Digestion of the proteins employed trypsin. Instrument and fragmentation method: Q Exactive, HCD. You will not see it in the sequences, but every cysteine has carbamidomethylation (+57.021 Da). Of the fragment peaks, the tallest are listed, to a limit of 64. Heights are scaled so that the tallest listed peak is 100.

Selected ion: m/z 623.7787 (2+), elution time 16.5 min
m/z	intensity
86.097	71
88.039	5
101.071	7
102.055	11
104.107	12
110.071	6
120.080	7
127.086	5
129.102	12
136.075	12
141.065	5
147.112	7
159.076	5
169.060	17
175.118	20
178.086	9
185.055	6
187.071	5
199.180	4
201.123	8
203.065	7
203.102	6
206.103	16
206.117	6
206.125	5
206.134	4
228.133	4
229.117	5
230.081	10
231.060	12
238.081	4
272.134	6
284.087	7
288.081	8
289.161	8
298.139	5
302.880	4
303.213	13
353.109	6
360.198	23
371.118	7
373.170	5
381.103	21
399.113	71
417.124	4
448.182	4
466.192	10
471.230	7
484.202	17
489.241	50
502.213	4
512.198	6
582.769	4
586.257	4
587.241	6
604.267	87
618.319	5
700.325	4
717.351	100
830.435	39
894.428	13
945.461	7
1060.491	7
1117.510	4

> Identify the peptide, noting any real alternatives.
- EGN[Deamidated]DILDEANR	99%

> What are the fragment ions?
175.118 (y1), 289.161 (y2), 360.198 (y3), 489.241 (y4), 604.267 (y5), 717.351 (y6), 830.435 (y7), 945.461 (y8), 1060.491 (y9), 1117.510 (y10), 187.071 (b2), 417.124 (b4), 272.134 (y2-NH3), 471.230 (y4-H2O), 586.257 (y5-H2O), 587.241 (y5-NH3), 700.325 (y6-NH3), 169.060 (b2-H2O), 284.087 (b3-H2O), 399.113 (b4-H2O), 512.198 (b5-H2O), 102.055 (a1), 159.076 (a2), 201.123 (DI-CO internal), 203.065 (N[Deamidated]D-CO internal), 229.117 (DI internal), 231.060 (N[Deamidated]D internal), 288.081 (GN[Deamidated]D internal), 86.097 (imm(L/I)), 88.039 (imm(D))

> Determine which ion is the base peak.
What appears at m/z 717.351 is y6, namely the last 6 residues (LDEANR), charge 1+.

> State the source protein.
Laminin subunit alpha-2 (Lama2, Q60675), residues 1830 to 1840.

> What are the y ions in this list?
y1, y2, y3, y4, y5, y6, y7, y8, y9 and y10.

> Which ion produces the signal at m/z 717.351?
Peak at m/z 717.351, assigned y6: the last 6 residues (LDEANR), charge 1+.